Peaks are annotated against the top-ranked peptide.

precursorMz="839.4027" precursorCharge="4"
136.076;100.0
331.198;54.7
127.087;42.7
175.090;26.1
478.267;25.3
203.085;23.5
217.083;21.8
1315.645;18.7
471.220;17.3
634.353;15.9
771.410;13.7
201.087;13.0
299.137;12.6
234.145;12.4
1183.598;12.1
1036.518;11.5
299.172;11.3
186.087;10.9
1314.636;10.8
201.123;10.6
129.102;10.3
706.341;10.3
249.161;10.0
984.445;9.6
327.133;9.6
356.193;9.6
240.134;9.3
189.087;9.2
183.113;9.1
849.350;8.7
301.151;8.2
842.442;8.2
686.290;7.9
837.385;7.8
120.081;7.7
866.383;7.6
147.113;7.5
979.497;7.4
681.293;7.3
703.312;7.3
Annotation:
147.113 → y1 +K
234.145 → y2 +S
331.198 → y3 +P
478.267 → y4 +F
634.353 → y6 +GV
771.410 → y7 +H
842.442 → y8 +A
979.497 → y9 +H
1036.518 → y10 +G
1183.598 → y11 +F
1314.636 → y12 +M
203.085 → b2 +AM
703.312 → b7
866.383 → b8 +Y
129.102 → y1-H2O
686.290 → b7-NH3
849.350 → b8-NH3
175.090 → a2
183.113 → int(LS-H2O)
186.087 → int(NA)
189.087 → int(SE-CO)
201.087 → int(AE)
201.123 → int(LS)
217.083 → int(SE)
299.137 → int(YY-CO)
299.172 → int(INA)
301.151 → int(NSV)
327.133 → int(YY)
356.193 → int(GINA)
120.081 → immonium F
136.076 → immonium Y
Interpretation: AMAENSVYYLSEVDGINAIMFGHAHGVFPSK
Assignment confidence: 90%
Not ruled out: -
Modified residues: none
Molecular formula: C151H224N38O45S2
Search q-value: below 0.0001
Organism: Proteus mirabilis
Order taken from the database: A1-M2, A3-V7, Y9-I19, G26-V27

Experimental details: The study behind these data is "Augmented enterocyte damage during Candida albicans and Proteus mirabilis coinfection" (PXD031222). The study covers Candida albicans and Proteus mirabilis HI4320. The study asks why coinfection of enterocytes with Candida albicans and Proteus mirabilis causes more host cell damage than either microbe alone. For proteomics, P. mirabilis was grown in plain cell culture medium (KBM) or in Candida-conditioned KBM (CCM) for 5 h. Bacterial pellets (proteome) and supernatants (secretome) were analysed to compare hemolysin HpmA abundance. Digestion: trypsin. Acquired on Q Exactive HF.